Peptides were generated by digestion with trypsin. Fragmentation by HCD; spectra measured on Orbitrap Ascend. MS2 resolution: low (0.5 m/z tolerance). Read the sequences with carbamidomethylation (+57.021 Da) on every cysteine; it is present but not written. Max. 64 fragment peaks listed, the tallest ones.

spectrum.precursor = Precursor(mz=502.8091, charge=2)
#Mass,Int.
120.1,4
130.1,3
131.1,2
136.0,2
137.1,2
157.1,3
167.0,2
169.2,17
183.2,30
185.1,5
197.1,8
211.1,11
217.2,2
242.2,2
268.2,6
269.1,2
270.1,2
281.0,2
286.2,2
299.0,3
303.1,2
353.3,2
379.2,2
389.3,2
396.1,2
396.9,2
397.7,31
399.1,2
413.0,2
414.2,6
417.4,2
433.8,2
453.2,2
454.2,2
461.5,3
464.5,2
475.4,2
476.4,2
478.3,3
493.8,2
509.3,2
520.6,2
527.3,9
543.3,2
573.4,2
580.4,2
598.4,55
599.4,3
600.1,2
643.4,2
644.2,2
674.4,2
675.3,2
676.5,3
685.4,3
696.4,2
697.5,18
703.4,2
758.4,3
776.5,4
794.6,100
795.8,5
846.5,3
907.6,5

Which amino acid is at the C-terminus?
It is arginine (R).

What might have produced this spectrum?
PLPVALQTR[Label:13C(6)15N(4)]
Confidence: almost certain, 99%
Next best: -

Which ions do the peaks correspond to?
y1+ (185.1), y2+ (286.2), y3+ (414.2), y4+ (527.3), y5+ (598.4), y6+ (697.5), y7+ (794.6), y7++ (397.7), y8+ (907.6), b2+ (211.1), b5+ (478.3), y2-H2O+ (268.2), y4-H2O+ (509.3), y7-H2O+ (776.5), b4-H2O+ (389.3), a2+ (183.2), prec-H2O++ (493.8), y5+ M+1 (599.4)